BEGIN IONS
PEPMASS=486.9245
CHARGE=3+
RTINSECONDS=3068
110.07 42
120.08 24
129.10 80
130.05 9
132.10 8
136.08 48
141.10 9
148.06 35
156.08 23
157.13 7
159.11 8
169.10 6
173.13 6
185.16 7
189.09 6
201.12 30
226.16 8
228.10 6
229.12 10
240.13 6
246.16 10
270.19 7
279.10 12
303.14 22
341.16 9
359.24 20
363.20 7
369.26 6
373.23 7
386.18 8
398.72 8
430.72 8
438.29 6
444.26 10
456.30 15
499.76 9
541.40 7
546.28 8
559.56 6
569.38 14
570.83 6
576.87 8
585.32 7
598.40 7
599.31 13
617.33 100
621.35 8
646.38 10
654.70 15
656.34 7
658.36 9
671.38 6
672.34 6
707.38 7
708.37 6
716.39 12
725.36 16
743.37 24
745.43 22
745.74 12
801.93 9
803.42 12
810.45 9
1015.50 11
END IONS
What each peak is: y5 = 617.33 | F immonium = 120.08 | b7 = 743.37 | y3 = 359.24 | b7-H2O = 725.36 | y5-H2O = 599.31 | y6 = 716.39 | y7 = 803.42 | y9 = 1015.50 | b4 = 444.26 | y2 = 246.16 | a2 = 141.10 | b6 = 656.34 | int(PKFPDS) = 672.34 | b2 = 169.10
Matches: {"APKFPDSVEELRA": "near certain"}
Modified residues: none
Calculated mass: 1457.7514 Da
Mass error: +0.2 ppm
Protein's organism: Homo sapiens
Precursor neutral mass: 1457.752 Da
Order not fixed by the main ion series: A1-P2, K3-F4, P5-D6, R12-A13

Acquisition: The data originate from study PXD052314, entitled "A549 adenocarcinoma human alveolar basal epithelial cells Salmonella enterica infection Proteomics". Species listed for the study: Escherichia coli and Homo sapiens. Experimental condition: strain: A549; material: cells. No digest: the peptides were measured without adding a protease. Data were collected with HCD fragmentation on Orbitrap Exploris 480.